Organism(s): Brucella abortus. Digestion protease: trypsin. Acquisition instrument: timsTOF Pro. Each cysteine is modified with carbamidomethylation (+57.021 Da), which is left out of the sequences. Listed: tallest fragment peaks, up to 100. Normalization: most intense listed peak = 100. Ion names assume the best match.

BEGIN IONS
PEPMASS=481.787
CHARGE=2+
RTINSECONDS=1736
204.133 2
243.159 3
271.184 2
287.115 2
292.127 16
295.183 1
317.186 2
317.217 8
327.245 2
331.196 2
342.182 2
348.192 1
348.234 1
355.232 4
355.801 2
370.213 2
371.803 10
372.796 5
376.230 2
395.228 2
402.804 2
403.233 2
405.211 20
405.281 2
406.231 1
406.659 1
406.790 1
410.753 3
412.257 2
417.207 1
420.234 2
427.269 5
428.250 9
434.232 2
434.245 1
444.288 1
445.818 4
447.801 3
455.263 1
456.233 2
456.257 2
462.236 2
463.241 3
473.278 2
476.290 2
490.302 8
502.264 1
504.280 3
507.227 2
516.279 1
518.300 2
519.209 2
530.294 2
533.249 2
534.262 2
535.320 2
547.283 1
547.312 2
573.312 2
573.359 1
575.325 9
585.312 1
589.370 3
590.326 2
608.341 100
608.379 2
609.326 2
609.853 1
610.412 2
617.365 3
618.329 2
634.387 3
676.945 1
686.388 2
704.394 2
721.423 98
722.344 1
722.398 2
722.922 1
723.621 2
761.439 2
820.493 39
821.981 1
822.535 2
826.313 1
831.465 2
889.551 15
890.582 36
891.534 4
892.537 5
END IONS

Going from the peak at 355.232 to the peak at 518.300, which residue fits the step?
Gap: 163.068 | Match: tyrosine (Y) | Residue mass: 163.063

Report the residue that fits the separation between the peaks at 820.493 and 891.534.
Difference 71.041, in line with alanine (A) (residue mass 71.037).

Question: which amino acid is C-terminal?
Lysine [K].

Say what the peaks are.
| m/z | ion |
|---|---|
| 204.133 | y2 +GK |
| 317.217 | y3 +L |
| 608.341 | y5 +YQ |
| 721.423 | y6 +L |
| 820.493 | y7 +V |
| 410.753 | y7++ |
| 891.534 | y8 +A |
| 355.232 | b4 |
| 518.300 | b5 +Y |
| 427.269 | y4-H2O |
| 428.250 | y4-NH3 |
| 704.394 | y6-NH3 |
| 490.302 | a5 |
| 473.278 | parent-NH3++ |
| 292.127 | internal YQ |
| 405.211 | internal LYQ |
| 462.236 | internal YQLG |
| 504.280 | internal VLYQ |

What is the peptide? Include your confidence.
AAVLYQLGK
Certainty: firm
Could also be: none in contention